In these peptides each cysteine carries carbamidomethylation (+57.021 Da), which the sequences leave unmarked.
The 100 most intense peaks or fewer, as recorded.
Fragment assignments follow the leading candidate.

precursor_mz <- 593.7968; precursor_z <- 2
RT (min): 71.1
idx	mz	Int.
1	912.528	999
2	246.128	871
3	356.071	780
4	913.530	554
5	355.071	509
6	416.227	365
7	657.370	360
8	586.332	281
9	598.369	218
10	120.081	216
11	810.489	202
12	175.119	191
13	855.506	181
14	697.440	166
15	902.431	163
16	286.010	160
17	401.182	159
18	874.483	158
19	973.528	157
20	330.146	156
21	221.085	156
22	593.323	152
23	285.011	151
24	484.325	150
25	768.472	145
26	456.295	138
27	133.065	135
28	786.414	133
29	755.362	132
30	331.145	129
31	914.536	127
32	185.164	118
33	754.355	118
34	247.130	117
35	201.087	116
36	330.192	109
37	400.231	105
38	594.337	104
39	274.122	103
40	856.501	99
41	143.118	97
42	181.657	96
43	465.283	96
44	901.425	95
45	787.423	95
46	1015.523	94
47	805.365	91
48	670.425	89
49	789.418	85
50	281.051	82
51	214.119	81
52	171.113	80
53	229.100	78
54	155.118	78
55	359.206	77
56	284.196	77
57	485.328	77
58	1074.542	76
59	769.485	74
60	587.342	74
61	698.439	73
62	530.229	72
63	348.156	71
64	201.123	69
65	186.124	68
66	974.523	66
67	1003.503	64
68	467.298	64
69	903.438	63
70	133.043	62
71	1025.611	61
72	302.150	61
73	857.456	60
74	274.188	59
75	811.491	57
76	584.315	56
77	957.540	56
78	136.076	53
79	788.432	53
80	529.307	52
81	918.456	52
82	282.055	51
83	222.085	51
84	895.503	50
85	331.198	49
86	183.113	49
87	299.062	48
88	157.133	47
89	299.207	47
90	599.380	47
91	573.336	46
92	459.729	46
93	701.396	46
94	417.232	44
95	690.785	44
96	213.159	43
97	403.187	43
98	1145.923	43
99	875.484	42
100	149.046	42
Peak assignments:
* 175.119 = y1
* 359.206 = y3
* 416.227 = y4
* 529.307 = y5
* 586.332 = y6
* 657.370 = y7
* 786.414 = y8
* 857.456 = y9
* 330.146 = b3
* 401.182 = b4
* 530.229 = b5
* 754.355 = b8-NH3
* 302.150 = a3
* 120.081 = imm(F)
* 417.232 = y4 isotope
* 787.423 = y8 isotope
* 788.432 = y8 2nd isotope
Top candidate: (-17.03)-QAFAEAGIGPSR (0.99)
Elemental formula: C52H79N15O17; Theoretical neutral mass: 1185.5778 Da; Share of listed intensity explained: 19%; Bonds covered: 8 of 11; Taxon: Mycobacterium tuberculosis; Neutral mass: 1185.579 Da
Probably mixed in: CLGSAVNPVLR/2 at m/z 593.32, with b2 274.122, b3 331.145, y4 484.325, y5 598.369, y6 697.440, y7 768.472, y8 855.506, y9 912.528, y10 1025.611

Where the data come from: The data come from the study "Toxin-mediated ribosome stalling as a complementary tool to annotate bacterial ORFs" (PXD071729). Organism: Mycobacterium tuberculosis H37Rv. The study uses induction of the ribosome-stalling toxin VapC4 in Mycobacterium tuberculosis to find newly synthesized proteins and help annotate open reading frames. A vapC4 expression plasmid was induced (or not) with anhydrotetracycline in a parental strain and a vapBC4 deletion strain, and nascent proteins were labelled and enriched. Peptides were generated by digestion with trypsin. The instrument was Orbitrap Eclipse.